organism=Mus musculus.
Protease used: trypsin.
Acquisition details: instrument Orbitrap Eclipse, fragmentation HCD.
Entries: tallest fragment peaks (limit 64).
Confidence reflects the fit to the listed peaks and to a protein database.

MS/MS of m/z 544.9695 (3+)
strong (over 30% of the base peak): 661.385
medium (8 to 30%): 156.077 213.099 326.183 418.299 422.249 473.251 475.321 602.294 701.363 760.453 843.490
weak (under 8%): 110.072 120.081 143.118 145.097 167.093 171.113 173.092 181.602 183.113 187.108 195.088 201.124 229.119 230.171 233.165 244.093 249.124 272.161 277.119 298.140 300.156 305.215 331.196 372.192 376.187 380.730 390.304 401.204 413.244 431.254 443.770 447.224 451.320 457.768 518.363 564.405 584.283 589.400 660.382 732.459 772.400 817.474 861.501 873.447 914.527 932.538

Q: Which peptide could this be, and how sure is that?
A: (+304.21)-LGADVTAVEFLGH (prob. 99%)

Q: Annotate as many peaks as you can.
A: y1 at 156.077 | y2 at 213.099 | y3 at 326.183 | y4 at 473.251 | y5 at 602.294 | y6 at 701.363 | y7 at 772.400 | y8 at 873.447 | b1 at 418.299 | b2 at 475.321 | b4 at 661.385 | b5 at 760.453 | b6 at 861.501 | b7 at 932.538 | y2-H2O at 195.088 | y5-H2O at 584.283 | b6-H2O at 843.490 | b7-H2O at 914.527 | a1 at 390.304 | a3 at 518.363 | a5 at 732.459 | internal AV-CO at 143.118 | internal TA-CO at 145.097 | internal AV at 171.113 | internal TA at 173.092 | internal VT-H2O at 183.113 | internal VT at 201.124 | internal VE at 229.119 | internal GAD at 244.093 | internal EF-CO at 249.124 | internal VTA at 272.161 | internal EF at 277.119 | internal AVE at 300.156 | internal VEF at 376.187 | internal TAVE at 401.204 | internal AVEF at 447.224 | imm. H at 110.072 | imm. F at 120.081 | whole tag at 305.215

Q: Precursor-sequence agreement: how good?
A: The deviation from the calculated m/z of 544.9687 is +1.4 ppm.